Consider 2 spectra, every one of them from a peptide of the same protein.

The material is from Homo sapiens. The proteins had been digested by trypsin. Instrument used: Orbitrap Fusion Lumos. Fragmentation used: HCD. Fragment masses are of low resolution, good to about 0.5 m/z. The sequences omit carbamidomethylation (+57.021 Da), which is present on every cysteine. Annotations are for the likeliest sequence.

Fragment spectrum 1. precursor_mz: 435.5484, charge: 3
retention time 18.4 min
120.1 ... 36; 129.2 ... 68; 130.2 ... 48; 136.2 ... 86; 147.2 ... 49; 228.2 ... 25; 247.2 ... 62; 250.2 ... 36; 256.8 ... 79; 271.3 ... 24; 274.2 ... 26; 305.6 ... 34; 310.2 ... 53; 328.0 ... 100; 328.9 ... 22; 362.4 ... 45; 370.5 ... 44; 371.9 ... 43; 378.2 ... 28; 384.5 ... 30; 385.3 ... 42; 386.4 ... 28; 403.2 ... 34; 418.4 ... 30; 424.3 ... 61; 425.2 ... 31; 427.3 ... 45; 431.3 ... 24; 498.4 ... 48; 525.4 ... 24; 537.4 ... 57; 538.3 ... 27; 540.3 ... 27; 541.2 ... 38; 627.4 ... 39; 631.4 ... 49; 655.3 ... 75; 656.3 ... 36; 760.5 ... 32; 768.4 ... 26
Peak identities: 136.2: Imm-Y; 147.2: y1; 247.2: a2; 271.3: b4²⁺; 310.2: y2; 384.5: b6²⁺; 424.3: y3; 498.4: b8²⁺; 537.4: y4; 538.3: y4 M+1; 541.2: b4; 655.3: b5; 656.3: b5 M+1; 768.4: b6
Leading candidate: (pyro)-QYEHNIINYK [firm]

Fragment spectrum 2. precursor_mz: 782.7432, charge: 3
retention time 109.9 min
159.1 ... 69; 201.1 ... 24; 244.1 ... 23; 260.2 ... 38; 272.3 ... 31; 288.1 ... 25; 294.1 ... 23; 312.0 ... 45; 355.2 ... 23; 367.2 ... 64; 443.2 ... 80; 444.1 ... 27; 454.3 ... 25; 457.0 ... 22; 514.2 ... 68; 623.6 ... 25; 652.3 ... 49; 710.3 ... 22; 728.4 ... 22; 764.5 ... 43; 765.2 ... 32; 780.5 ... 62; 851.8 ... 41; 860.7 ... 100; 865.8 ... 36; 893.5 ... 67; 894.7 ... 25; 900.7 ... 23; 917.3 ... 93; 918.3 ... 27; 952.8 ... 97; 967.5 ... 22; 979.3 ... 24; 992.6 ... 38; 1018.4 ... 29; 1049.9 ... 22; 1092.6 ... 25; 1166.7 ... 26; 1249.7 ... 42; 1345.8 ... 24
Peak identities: 288.1: y2; 294.1: b3-H2O; 443.2: b4; 444.1: b4 M+1; 514.2: b5; 652.3: y5; 780.5: y6; 860.7: y14²⁺; 893.5: y7; 917.3: y15²⁺; 952.8: y16²⁺; 992.6: y8; 1018.4: y17²⁺; 1249.7: y10
Leading candidate: (pyro)-QSIMAIQNEVEKVIQSYNIR [firm]

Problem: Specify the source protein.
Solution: Alpha-actinin-2 (ACTN2, P35609).

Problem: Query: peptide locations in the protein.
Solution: QSIMAIQNEVEKVIQSYNIR (573-592), QYEHNIINYK (680-689).

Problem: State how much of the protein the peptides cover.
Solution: In residues: 30 of 894, or 3%.